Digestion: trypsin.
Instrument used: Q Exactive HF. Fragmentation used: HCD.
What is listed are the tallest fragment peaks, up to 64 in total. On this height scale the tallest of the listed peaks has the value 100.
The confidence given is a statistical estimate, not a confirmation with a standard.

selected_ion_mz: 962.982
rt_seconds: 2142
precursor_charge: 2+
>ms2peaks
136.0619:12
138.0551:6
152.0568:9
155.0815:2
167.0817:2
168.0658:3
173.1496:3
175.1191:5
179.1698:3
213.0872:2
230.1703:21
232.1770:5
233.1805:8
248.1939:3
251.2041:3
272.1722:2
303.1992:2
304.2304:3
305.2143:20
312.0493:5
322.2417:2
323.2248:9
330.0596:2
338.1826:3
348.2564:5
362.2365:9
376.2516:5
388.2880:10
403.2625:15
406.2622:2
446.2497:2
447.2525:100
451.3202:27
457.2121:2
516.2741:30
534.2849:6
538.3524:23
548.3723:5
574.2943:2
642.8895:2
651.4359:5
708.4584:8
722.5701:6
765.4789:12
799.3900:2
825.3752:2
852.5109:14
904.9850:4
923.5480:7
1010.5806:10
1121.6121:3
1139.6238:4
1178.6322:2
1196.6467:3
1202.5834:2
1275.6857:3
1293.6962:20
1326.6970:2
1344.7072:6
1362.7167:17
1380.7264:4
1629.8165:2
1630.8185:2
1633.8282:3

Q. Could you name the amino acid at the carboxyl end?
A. Residue: lysine (K).

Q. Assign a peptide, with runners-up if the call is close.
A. [TMTpro]-C[Carbamidomethyl]S[Phospho]PGESASGGLSK[TMTpro]
P(correct): 0.90

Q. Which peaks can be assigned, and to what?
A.
* 305.21 = tag ion
* 451.32 = y1
* 538.35 = y2
* 651.44 = y3
* 708.46 = y4
* 765.48 = y5
* 852.51 = y6
* 923.55 = y7
* 1010.58 = y8
* 1121.61 = y9-H2O
* 1139.62 = y9
* 1178.63 = y10-H2O
* 1196.65 = y10
* 1275.69 = y11-H2O
* 1293.70 = y11
* 1362.72 = y12-H3PO4

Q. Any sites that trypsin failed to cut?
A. No, none.

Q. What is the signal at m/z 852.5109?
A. That peak, m/z 852.5109, is y6: the last 6 residues (SGGLSK), charge 1+.